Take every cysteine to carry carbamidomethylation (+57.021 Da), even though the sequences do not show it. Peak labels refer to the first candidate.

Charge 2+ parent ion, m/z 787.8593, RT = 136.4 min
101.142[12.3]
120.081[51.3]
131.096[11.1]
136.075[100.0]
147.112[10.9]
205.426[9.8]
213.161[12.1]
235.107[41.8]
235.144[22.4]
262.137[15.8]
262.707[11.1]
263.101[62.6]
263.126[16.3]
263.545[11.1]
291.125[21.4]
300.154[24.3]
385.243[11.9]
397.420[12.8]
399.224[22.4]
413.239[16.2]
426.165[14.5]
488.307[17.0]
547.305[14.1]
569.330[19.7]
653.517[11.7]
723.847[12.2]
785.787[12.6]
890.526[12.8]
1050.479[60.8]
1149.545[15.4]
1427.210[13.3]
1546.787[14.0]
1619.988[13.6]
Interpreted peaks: y1 (147.112) | y4 (488.307) | y9 (1050.479) | y10 (1149.545) | b2 (263.101) | b3 (426.165) | a2 (235.107) | internal VL (213.161) | imm. F (120.081) | imm. Y (136.075)
Best candidate: DFYVGECSEVLEK
Confidence in the match: 0.90
Lower-ranked matches: none found
PTMs: only the fixed ones; Elemental formula: C69H103N15O25S; Calculated monoisotopic mass: 1573.6970 Da; Mass error: +4.5 ppm; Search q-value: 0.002

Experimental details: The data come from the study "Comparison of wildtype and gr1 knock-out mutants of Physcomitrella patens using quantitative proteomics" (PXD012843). In terms of species, the sample is from Physcomitrium patens. Sample details: material: protonema; treatment: low light; mixed genotypes: wild type background (plastid roGFP2 sensor line) and gr1 knockout. Enzyme: trypsin. Spectra from Q Exactive, fragmentation method HCD.